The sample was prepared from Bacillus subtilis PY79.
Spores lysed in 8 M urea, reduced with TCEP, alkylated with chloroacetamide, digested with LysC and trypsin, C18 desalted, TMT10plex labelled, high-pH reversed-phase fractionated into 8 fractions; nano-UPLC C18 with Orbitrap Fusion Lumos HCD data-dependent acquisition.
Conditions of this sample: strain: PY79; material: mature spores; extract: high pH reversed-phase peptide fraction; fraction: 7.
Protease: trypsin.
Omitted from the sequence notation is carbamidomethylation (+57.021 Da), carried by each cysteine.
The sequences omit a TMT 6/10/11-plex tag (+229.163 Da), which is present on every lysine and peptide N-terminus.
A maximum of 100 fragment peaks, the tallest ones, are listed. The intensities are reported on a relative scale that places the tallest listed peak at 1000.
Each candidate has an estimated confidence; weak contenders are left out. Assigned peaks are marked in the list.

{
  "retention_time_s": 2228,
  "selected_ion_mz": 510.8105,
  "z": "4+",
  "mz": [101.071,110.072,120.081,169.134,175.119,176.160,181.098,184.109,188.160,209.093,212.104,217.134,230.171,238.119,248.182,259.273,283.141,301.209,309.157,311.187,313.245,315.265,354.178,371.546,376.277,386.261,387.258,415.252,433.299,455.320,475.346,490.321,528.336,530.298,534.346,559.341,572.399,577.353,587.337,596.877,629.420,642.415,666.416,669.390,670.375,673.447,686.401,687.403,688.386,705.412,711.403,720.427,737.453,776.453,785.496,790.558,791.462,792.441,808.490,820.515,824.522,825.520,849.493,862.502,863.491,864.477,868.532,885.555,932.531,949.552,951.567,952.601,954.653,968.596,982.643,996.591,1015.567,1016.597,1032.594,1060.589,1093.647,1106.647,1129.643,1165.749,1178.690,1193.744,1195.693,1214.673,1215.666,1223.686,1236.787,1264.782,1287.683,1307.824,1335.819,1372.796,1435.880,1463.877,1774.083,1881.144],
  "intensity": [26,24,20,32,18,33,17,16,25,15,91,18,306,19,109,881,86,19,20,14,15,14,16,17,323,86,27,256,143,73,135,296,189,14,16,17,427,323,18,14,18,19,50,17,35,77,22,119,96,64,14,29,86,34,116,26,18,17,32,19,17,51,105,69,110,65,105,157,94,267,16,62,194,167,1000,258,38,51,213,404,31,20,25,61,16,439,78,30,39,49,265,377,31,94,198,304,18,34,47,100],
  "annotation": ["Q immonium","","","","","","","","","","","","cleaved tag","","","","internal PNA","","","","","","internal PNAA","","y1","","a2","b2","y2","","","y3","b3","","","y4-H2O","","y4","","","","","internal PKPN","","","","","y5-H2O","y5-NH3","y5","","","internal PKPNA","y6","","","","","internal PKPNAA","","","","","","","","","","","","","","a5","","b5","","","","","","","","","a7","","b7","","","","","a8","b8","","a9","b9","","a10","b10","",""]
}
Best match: NALPKPNAAQSGGK (confidence 98%)
Molecular formula: C81[13C]12H157N22[15N]3O25; Theoretical neutral mass: 2039.2096 Da; Share of listed intensity explained: 48%; Organism: Bacillus subtilis; Order not shown by the fragments: N1-A2, P4-K5, P6-N7